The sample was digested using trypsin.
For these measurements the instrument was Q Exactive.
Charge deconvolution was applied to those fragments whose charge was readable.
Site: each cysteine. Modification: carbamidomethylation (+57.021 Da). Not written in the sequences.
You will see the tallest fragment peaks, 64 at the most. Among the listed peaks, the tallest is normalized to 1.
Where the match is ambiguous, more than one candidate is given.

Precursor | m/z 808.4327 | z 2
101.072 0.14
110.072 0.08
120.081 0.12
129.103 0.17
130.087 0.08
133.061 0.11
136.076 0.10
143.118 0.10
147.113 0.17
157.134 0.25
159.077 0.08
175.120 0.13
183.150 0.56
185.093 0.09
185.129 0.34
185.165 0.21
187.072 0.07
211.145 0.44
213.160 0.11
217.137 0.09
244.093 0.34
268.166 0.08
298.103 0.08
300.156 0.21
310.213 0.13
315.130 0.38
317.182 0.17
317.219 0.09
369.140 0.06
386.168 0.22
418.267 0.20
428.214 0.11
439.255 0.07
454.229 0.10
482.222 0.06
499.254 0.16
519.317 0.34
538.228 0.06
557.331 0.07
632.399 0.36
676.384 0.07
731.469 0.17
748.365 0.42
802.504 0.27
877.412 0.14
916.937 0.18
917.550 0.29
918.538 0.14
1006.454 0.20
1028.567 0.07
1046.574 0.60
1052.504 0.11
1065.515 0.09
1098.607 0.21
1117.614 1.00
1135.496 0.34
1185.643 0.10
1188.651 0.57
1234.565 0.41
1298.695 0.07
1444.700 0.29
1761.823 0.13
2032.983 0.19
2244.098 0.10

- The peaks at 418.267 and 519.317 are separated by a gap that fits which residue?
  The difference is 101.050, which corresponds to threonine (T), residue mass 101.048.

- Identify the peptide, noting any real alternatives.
  LADQAAEDAVLTTGIK
Conf.: 99%

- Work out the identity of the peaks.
  * 101.072 = imm Q
* 129.103 = y1-H2O
* 130.087 = y1-NH3
* 147.113 = y1
* 157.134 = a2
* 185.129 = b2
* 300.156 = b3
* 315.130 = ADQ internal
* 317.219 = y3
* 386.168 = ADQA internal
* 418.267 = y4
* 428.214 = b4
* 482.222 = b5-NH3
* 499.254 = b5
* 519.317 = y5
* 632.399 = y6
* 731.469 = y7
* 802.504 = y8
* 1028.567 = y10-H2O
* 1046.574 = y10
* 1117.614 = y11
* 1188.651 = y12
* 1298.695 = y13-H2O